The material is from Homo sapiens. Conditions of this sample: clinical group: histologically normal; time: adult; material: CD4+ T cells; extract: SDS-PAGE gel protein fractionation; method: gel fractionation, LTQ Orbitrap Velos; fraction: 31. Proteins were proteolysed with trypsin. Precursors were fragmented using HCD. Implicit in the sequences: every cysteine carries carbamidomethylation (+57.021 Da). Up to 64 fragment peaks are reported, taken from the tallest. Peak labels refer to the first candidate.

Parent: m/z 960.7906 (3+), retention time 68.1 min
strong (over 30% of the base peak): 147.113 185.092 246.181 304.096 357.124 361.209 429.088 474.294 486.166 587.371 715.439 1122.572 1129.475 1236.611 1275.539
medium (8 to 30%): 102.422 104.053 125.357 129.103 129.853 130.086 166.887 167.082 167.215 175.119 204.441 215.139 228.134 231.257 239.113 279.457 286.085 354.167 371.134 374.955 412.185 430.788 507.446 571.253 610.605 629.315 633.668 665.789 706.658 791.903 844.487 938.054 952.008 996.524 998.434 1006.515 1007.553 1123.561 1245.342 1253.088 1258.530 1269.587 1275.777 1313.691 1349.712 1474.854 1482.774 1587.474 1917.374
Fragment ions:
147.113 → y1+
246.181 → y2+
361.209 → y3+
474.294 → y4+
587.371 → y5+
715.439 → y6+
844.487 → y7+
1007.553 → y8+
1122.572 → y9+
1236.611 → y10+
1349.712 → y11+
304.096 → b2+
1275.539 → b10+
129.103 → y1-H2O+
130.086 → y1-NH3+
1123.561 → y18-H2O++
286.085 → b2-H2O+
357.124 → b3-H2O+
486.166 → b4-H2O+
998.434 → b8-H2O+
1129.475 → b9-H2O+
1258.530 → b10-NH3+
228.134 → LN internal
104.053 → imm. M
Candidates:
1) [+43.0058]-EMAEIRDQMQQQLNDYEQLLDVK (high)
Monoisotopic mass: 2879.3430 Da
Matched intensity: 51%
Source protein: Lamin-B1 (LMNB1, P20700)
Protein's organism: Homo sapiens
Observed mass: 2879.350 Da
Order not fixed by the main ion series: E1-M2, A3-Q10